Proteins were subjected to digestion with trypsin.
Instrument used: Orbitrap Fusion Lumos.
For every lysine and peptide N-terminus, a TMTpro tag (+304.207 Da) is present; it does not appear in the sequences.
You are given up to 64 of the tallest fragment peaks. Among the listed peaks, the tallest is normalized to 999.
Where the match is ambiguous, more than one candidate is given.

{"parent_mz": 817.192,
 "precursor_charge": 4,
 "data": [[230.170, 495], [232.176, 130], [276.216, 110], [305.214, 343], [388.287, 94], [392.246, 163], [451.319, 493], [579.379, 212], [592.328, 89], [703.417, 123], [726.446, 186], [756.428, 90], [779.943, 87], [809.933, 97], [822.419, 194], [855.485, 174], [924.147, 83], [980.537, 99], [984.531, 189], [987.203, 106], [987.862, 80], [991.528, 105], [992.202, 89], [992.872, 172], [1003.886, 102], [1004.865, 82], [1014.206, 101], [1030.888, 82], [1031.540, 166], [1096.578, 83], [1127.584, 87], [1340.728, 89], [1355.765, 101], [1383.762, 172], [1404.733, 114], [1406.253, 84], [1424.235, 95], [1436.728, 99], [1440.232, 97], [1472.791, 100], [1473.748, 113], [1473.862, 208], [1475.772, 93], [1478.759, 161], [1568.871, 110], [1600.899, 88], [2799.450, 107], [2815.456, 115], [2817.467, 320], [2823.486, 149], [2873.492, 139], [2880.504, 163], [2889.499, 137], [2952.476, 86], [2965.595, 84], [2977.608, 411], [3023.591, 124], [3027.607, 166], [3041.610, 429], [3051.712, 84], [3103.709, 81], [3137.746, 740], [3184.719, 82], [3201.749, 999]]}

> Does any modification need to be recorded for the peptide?
Yes, it has oxidation on M8 and oxidation on M11.

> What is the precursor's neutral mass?
3264.739 Da, i.e. (m/z − 1.00728) × 4.

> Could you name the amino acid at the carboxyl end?
Lysine [K].

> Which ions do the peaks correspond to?
451.319 = y(1)+ +K, 579.379 = y(2)+ +Q, 726.446 = y(3)+ +F, 855.485 = y(4)+ +E, 984.531 = y(5)+ +E, 392.246 = b(1)+ +S, 592.328 = b(3)+ +AE, 822.419 = b(5)+ +TE, 1383.762 = b(7)+ +KE, 1355.765 = a(7)+, 305.214 = intact tag

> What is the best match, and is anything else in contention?
1. SAETEKEM[+15.9949]ATM[+15.9949]KEEFQK 99%

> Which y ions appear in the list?
y1, y2, y3, y4 and y5.

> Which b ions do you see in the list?
b1, b3, b5 and b7.

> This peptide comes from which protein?
Myosin-2 (Myh2, G3UW82), residues 849 to 865; it is shared, with other genes numbering 2.

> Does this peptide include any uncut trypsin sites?
2, located after K6 and K12.